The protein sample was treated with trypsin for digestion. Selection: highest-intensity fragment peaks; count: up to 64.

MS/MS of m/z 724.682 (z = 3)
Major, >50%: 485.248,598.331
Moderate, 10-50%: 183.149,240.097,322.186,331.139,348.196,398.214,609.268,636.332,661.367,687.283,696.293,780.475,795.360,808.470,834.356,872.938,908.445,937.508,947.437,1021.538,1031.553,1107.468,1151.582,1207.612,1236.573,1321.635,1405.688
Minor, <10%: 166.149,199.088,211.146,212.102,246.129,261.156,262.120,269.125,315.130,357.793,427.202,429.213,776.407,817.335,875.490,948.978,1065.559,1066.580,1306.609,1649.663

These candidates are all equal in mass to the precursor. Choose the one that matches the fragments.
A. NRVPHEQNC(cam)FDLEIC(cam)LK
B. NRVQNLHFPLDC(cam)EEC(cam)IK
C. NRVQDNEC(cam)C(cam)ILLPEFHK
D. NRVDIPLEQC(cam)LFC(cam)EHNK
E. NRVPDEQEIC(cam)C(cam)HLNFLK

It is D, NRVDIPLEQC(cam)LFC(cam)EHNK. b and y ions matched in the spectrum: 0 for A, 0 for B, 0 for C, 12 for D and 1 for E.

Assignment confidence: 0.99
Assigned peaks: [(183.15, "int IP-CO"), (211.15, "int IP"), (261.16, "y2"), (348.20, "b6++"), (398.21, "y3"), (485.25, "b4"), (598.33, "b5"), (609.27, "y9-H2O++"), (687.28, "y5"), (780.48, "a7"), (808.47, "b7"), (817.34, "y6-NH3"), (834.36, "y6"), (937.51, "b8"), (947.44, "y7"), (1065.56, "b9"), (1107.47, "y8")]